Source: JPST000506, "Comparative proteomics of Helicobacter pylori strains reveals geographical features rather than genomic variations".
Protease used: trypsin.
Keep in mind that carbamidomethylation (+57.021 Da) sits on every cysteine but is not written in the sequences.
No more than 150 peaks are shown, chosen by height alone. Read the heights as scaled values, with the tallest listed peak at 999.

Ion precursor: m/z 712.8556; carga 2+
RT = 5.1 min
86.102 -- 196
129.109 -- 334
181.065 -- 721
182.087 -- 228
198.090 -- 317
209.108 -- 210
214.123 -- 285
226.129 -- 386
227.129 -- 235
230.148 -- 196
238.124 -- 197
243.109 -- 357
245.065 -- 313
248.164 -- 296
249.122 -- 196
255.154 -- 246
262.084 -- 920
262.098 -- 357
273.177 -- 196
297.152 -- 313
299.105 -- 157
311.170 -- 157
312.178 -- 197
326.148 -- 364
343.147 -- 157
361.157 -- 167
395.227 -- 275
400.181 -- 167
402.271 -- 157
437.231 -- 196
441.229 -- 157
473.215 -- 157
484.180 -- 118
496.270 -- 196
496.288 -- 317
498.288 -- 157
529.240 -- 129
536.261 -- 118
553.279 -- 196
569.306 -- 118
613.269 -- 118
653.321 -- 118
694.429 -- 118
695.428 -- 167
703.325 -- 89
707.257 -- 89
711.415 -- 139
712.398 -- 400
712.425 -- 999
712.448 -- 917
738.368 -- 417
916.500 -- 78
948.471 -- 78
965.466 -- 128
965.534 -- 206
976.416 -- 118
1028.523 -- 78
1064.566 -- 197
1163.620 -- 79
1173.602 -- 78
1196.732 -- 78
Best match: NM[Oxidation]VVNINQTFTK
Reliability: secure
Also possible: none in contention
Mods: oxidation on M2; Elemental formula: C61H101N17O20S; Calculated monoisotopic mass: 1423.7130 Da; Explained intensity: 28%; Bond coverage: 7 of 11; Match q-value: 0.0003; Observed mass: 1423.697 Da
Annotation: [(198.090, "b2-CH4SO"), (230.148, "y2-H2O"), (245.065, "b2-NH3"), (248.164, "y2"), (262.084, "b2"), (297.152, "b3-CH4SO"), (343.147, "b3-H2O"), (361.157, "b3"), (395.227, "y3"), (496.270, "y4"), (738.368, "y6"), (948.471, "y8-NH3"), (965.534, "y8"), (1064.566, "y9"), (1163.620, "y10")]